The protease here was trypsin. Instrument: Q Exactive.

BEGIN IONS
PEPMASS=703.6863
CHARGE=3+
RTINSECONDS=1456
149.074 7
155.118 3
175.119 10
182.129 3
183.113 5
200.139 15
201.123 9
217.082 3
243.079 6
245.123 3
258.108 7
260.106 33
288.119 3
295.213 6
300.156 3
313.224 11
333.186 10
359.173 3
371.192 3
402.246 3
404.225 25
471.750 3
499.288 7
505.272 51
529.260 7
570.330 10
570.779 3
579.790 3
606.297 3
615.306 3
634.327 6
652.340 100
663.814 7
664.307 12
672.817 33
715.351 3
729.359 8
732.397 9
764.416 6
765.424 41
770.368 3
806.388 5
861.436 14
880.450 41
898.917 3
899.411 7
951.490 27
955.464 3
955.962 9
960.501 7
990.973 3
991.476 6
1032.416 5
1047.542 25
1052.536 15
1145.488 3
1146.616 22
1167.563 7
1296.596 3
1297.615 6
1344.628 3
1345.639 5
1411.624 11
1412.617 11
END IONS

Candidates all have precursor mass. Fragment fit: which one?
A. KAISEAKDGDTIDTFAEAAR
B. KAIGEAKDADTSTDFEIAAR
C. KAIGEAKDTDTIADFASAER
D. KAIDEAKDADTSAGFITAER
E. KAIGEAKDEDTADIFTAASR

Select E (KAIGEAKDEDTADIFTAASR). Ion matches (b and y): 6 for A, 11 for B, 12 for C, 12 for D and 27 for E.

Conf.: 99%
Peak assignments:
ion	m/z
y(1)	175.119
b(2)-H2O	182.129
b(2)-NH3	183.113
b(2)	200.139
int. DT	217.082
y(2)-NH3	245.123
int. GEA	258.108
int. DTA	288.119
b(3)-H2O	295.213
int. IGE	300.156
b(3)	313.224
y(3)	333.186
int. AIGE	371.192
y(4)	404.225
b(9)++	471.750
b(5)	499.288
y(5)	505.272
b(10)++	529.260
b(6)	570.330
b(11)-H2O++	570.779
b(11)++	579.790
b(12)-H2O++	606.297
b(12)++	615.306
y(6)-H2O	634.327
y(6)	652.340
b(13)-H2O++	663.814
b(13)-NH3++	664.307
b(13)++	672.817
b(14)++	729.359
y(7)	765.424
y(14)++	770.368
y(8)	880.450
y(17)++	898.917
y(17)++ isotope	899.411
y(9)	951.490
y(18)++	955.464
y(19)++	990.973
y(19)++ isotope	991.476
y(10)	1052.536
y(11)	1167.563
y(12)	1296.596
b(13)	1344.628
y(13)	1411.624
y(13) isotope	1412.617